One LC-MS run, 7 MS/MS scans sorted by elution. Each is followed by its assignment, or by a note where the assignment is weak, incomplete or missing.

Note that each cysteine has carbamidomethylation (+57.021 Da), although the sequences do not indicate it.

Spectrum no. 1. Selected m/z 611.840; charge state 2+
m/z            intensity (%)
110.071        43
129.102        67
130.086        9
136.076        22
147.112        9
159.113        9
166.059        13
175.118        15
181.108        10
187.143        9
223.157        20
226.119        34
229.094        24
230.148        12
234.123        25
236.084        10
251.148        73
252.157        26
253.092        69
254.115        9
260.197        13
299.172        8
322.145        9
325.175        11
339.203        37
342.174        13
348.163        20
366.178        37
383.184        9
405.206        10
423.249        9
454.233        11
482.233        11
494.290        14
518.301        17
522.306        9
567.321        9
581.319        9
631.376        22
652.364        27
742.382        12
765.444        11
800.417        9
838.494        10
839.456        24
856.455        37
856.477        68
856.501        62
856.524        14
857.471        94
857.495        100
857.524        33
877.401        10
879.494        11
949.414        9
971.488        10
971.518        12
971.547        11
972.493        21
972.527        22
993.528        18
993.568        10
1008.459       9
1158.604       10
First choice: TKNNLASAYLK
Estimated confidence: 0.90
Elemental formula: C54H91N15O17
Cleavages seen: 9 of 10
Taxon: Mus musculus
Neutral mass: 1221.665 Da
Ions assigned:
y1-H2O: 129.10
y1-NH3: 130.09
imm(Y): 136.08
y1: 147.11
b2: 230.15
y2: 260.20
y3: 423.25
y4: 494.29
y5: 581.32
y6: 652.36
y7: 765.44
b8: 800.42
y8: 879.49
y9: 993.53

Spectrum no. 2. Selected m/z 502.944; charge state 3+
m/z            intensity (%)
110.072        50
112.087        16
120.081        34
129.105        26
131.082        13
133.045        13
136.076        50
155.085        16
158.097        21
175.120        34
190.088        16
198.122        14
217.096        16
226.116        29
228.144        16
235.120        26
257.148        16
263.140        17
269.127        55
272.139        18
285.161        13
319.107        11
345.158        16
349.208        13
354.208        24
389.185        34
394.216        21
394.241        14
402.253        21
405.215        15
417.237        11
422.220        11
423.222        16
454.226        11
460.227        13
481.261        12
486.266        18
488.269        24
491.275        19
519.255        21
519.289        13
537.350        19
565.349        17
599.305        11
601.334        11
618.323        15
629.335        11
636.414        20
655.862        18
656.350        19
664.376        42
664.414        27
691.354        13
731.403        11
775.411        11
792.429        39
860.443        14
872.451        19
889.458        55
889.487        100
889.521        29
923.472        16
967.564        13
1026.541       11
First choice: VPGGGLHPQYVINR
Estimated confidence: 0.99
Elemental formula: C68H107N21O18
Cleavages seen: 7 of 13
Taxon: Mus musculus
Neutral mass: 1505.810 Da
Ions assigned:
imm(H): 110.07
imm(R-NH3): 112.09
imm(Y): 136.08
y1: 175.12
y2-NH3: 272.14
y3: 402.25
b9²⁺: 422.22
b12-NH3²⁺: 601.33
y12²⁺: 655.86
y5: 664.38
y6-NH3: 775.41
y6: 792.43
y7-NH3: 872.45
y7: 889.49
y8: 1026.54

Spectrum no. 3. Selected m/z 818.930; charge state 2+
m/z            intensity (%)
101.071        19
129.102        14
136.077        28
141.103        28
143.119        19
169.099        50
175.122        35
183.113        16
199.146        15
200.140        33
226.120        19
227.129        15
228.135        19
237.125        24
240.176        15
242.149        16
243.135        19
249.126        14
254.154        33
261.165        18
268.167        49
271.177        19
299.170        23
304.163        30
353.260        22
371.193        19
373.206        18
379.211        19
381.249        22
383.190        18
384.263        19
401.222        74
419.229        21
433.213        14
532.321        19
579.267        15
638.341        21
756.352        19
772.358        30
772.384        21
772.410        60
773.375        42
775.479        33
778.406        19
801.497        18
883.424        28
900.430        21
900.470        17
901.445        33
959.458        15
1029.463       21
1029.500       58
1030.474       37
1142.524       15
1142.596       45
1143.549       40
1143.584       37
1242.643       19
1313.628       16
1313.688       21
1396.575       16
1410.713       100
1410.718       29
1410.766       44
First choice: NIPAVIEQPLEEER
Estimated confidence: 0.45
Close rivals: NIPAVLEQPLEEER (prob. 0.45)
Neutral mass: 1635.845 Da
Ions assigned (best match):
imm(Q): 101.07
y1: 175.12
a2: 200.14
b2: 228.14
y2: 304.16
y6: 772.38
y7-NH3: 883.42
y7: 900.43
y8: 1029.50

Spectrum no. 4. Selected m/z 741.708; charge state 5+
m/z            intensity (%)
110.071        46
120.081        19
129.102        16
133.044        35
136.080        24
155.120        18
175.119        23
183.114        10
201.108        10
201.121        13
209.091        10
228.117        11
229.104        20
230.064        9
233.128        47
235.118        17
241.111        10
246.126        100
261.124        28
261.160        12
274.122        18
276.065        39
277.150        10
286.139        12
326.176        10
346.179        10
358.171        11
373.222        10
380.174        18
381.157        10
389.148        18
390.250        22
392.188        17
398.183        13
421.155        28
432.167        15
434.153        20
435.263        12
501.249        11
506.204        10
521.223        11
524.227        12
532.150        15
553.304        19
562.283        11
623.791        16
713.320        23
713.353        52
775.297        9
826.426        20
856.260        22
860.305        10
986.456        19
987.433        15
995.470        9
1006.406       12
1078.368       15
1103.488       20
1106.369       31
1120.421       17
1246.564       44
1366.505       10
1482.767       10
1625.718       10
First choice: CLCDLYMHPYCCCDLHPYPYCLCYSKR
Estimated confidence: 0.90
Elemental formula: C159H230N42O45S8
Cleavages seen: 8 of 26
Taxon: Mus musculus
Neutral mass: 3703.504 Da
Ions assigned:
imm(H): 110.07
a1: 133.04
y1: 175.12
a2: 246.13
b2: 274.12
y3-NH3: 373.22
internal LCD: 389.15
y3: 390.25
internal HPY: 398.18
internal PYC: 421.16
b3: 434.15
y4: 553.30
y9²⁺: 623.79
y6: 826.43
y7: 986.46
y9: 1246.56
y12-H2O: 1625.72

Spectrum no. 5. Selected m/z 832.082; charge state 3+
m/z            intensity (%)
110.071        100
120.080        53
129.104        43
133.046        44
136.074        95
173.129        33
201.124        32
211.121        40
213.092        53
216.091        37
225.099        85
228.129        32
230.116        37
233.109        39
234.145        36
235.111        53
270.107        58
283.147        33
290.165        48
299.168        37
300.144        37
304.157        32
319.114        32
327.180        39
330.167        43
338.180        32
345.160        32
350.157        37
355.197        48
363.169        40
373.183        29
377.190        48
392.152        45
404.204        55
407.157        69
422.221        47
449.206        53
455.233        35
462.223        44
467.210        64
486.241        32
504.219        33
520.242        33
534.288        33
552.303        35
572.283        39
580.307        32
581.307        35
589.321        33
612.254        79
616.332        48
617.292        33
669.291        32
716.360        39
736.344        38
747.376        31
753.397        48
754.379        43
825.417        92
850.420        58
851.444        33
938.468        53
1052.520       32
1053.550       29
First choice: HSLEISSALNM(+15.99)FNIAPHGPDISK
Estimated confidence: 0.90
Elemental formula: C109H172N30O35S
Cleavages seen: 9 of 22
Taxon: Mus musculus
Neutral mass: 2493.224 Da
Ions assigned:
imm(H): 110.07
imm(F): 120.08
y1-H2O: 129.10
b2: 225.10
y2: 234.15
internal GPD: 270.11
internal SLE: 330.17
b3: 338.18
b8-H2O²⁺: 404.20
b4-H2O: 449.21
internal PHGPD: 504.22
b5: 580.31
y6: 616.33
y7: 753.40
b7: 754.38
b8: 825.42
b10: 1052.52

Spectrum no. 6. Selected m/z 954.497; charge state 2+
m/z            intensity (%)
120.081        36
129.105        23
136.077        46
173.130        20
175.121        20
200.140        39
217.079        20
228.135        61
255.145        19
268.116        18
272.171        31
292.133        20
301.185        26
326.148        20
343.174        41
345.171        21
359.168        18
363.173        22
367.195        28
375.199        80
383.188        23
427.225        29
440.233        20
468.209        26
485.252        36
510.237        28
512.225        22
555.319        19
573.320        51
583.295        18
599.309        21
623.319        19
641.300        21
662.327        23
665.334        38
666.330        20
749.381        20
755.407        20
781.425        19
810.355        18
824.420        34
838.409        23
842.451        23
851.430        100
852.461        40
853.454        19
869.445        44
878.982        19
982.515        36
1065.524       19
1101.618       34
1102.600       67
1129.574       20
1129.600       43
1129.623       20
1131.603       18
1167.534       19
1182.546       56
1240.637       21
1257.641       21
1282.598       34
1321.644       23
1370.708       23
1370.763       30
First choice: NIFVLQQNLTNITM(+15.99)SR
Estimated confidence: 0.99
Elemental formula: C82H138N24O26S
Cleavages seen: 8 of 15
Taxon: Mus musculus
Neutral mass: 1906.979 Da
Ions assigned:
imm(F): 120.08
y1: 175.12
a2: 200.14
b2: 228.14
b3: 375.20
y4: 510.24
y5: 623.32
y7: 838.41
y9: 1065.52
y10-CH4SO: 1129.60
y11: 1321.64

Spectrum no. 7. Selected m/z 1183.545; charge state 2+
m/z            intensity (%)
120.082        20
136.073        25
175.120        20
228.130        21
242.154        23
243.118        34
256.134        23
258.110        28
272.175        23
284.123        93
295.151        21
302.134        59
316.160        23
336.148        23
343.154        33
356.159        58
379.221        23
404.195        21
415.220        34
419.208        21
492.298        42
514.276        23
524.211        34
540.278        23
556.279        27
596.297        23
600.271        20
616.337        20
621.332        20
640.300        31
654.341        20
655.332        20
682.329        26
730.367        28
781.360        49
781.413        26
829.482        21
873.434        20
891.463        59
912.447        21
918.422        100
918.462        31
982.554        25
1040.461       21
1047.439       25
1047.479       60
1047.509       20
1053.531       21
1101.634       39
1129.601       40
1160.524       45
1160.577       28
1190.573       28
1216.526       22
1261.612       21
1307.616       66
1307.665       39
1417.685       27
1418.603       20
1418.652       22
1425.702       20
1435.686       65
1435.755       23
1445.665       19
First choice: DSVIQECVQFLEHCEIFGR
Estimated confidence: 0.99
Elemental formula: C102H156N28O33S2
Cleavages seen: 10 of 18
Taxon: Mus musculus
Neutral mass: 2365.075 Da
Ions assigned:
imm(F): 120.08
y1: 175.12
b3-H2O: 284.12
b3: 302.13
b4: 415.22
y4: 492.30
y5: 621.33
y6: 781.36
y7: 918.42
y8: 1047.48
y10: 1307.62
y11-H2O: 1417.69
y11-NH3: 1418.65
y11: 1435.69

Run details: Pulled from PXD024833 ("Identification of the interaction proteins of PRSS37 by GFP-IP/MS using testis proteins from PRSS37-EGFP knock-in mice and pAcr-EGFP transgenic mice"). Sample source (organism): Mus musculus. The study seeks interaction partners of the testis serine protease PRSS37. GFP immunoprecipitations from testis lysates of PRSS37-EGFP knock-in heterozygous mice (three) were compared with those from pAcr-EGFP transgenic mice (three), which served as negative controls for nonspecific binding to anti-GFP beads. Sample details: material: testis; genotype: PRSS37-EGFP knock-in heterozygous; extract: anti-GFP immunoprecipitation. The protease used was trypsin. Note that the instrument was TripleTOF 5600.